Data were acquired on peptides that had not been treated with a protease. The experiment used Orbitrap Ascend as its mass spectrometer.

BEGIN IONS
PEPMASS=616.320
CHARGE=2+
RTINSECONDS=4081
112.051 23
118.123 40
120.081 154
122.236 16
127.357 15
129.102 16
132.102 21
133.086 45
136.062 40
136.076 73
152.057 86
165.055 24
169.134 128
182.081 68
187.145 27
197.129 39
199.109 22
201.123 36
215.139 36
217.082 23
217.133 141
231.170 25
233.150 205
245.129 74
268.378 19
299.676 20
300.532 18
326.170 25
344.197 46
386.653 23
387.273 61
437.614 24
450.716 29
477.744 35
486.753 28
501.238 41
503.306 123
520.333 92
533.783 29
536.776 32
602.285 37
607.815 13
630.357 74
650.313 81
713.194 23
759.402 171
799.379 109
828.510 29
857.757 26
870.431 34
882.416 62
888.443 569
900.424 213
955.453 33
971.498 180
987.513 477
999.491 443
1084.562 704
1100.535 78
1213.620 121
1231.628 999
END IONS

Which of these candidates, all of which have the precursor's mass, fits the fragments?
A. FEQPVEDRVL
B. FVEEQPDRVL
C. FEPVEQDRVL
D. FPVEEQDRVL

(D)
How many b and y ions does each candidate match? 6 for A, 6 for B, 9 for C and 13 for D.

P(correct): 99%
Assigned peaks:
* 132.10 = y1
* 231.17 = y2
* 387.27 = y3
* 630.36 = y5
* 759.40 = y6
* 888.44 = y7
* 987.51 = y8
* 1084.56 = y9
* 245.13 = b2
* 344.20 = b3
* 602.29 = b5
* 501.24 = b8++
* 1100.54 = b9
* 870.43 = y7-H2O
* 533.78 = y9-H2O++
* 217.13 = a2
* 1231.63 = p
* 169.13 = int PV-CO
* 197.13 = int PV
* 326.17 = int PVE
* 120.08 = immonium F